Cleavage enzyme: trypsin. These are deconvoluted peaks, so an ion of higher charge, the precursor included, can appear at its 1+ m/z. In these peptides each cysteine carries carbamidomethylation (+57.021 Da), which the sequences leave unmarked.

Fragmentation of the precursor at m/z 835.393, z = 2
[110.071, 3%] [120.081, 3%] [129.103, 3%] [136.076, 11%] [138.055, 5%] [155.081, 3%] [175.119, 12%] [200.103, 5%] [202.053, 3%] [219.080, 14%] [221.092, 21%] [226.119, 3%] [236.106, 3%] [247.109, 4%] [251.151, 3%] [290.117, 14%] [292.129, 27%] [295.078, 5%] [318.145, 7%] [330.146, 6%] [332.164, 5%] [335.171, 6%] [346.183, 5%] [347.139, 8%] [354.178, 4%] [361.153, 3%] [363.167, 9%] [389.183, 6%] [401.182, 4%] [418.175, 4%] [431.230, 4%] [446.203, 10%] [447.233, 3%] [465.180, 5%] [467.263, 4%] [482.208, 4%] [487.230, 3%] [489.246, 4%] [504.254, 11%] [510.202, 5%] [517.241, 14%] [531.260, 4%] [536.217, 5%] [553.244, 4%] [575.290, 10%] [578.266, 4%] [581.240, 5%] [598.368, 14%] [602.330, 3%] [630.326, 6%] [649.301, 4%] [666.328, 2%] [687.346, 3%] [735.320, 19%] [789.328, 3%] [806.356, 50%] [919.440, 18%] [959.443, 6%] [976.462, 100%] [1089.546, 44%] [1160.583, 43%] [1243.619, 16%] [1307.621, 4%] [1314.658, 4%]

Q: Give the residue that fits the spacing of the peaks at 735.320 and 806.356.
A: The two peaks differ by 71.036; this matches alanine (A), residue mass 71.037.

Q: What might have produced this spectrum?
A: YGAAM[Oxidation]ALGIACAGTGNR
How sure: secure

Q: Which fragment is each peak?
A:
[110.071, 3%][?] [120.081, 3%][?] [129.103, 3%][?] [136.076, 11%][immonium Y] [138.055, 5%][?] [155.081, 3%][?] [175.119, 12%][y1] [200.103, 5%][internal GAA] [202.053, 3%][?] [219.080, 14%][internal AM[Oxidation]] [221.092, 21%][b2] [226.119, 3%][?] [236.106, 3%][?] [247.109, 4%][?] [251.151, 3%][?] [290.117, 14%][internal AAM[Oxidation]] [292.129, 27%][b3] [295.078, 5%][?] [318.145, 7%][?] [330.146, 6%][?] [332.164, 5%][internal M[Oxidation]AL] [335.171, 6%][a4] [346.183, 5%][y3] [347.139, 8%][internal GAAM[Oxidation]] [354.178, 4%][?] [361.153, 3%][internal AAM[Oxidation]A] [363.167, 9%][b4] [389.183, 6%][internal M[Oxidation]ALG] [401.182, 4%][?] [418.175, 4%][?] [431.230, 4%][?] [446.203, 10%][b5-64] [447.233, 3%][y4] [465.180, 5%][?] [467.263, 4%][?] [482.208, 4%][a5] [487.230, 3%][y5-17] [489.246, 4%][?] [504.254, 11%][y5] [510.202, 5%][b5] [517.241, 14%][b6-64] [531.260, 4%][?] [536.217, 5%][?] [553.244, 4%][a6] [575.290, 10%][y6] [578.266, 4%][?] [581.240, 5%][b6] [598.368, 14%][?] [602.330, 3%][?] [630.326, 6%][b7-64] [649.301, 4%][?] [666.328, 2%][?] [687.346, 3%][b8-64] [735.320, 19%][y7] [789.328, 3%][y8-17] [806.356, 50%][y8] [919.440, 18%][y9] [959.443, 6%][y10-17] [976.462, 100%][y10] [1089.546, 44%][y11] [1160.583, 43%][y12] [1243.619, 16%][y13-64] [1307.621, 4%][y13] [1314.658, 4%][y14-64]

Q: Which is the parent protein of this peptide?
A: 26S proteasome non-ATPase regulatory subunit 1 (LOC118267453, A0A2H1W0Q6, Spodoptera frugiperda), residues 653 to 669.

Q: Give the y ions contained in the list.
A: y1, y3, y4, y5, y6, y7, y8, y9, y10, y11, y12 and y13.

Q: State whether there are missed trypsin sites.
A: No.